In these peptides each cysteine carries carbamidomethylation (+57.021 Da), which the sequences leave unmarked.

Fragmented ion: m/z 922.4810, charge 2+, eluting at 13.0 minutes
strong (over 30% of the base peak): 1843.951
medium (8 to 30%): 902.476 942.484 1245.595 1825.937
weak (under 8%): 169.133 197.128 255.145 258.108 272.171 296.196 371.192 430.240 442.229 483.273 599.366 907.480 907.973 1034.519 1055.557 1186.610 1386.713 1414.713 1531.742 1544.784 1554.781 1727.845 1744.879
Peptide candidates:
#1 VPVFRPMDLMVEASPR 0.99
PTMs: none
Monoisotopic mass: 1842.9484 Da
Mass error: -0.5 ppm
Matched intensity: 88%
Cleavages seen: 8 of 15
Precursor neutral mass: 1842.947 Da
Order taken from the database: F4-R5, P6-D8, L9-M10, V11-E12, A13-S14, P15-R16
Peak assignments: a2 = 169.133, b2 = 197.128, y2-NH3 = 255.145, y2 = 272.171, b3 = 296.196, y4 = 430.240, b5 = 599.366, y8 = 902.476, b8 = 942.484, b10 = 1186.610, y11 = 1245.595, b12 = 1414.713, y13-NH3 = 1531.742, b14-H2O = 1554.781, y15-NH3 = 1727.845, y15 = 1744.879, prec = 1843.951

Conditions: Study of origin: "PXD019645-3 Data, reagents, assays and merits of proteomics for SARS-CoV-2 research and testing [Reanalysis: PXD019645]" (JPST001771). Conditions of this sample: material: cells. Digest: trypsin. These spectra were measured on Orbitrap Fusion Lumos.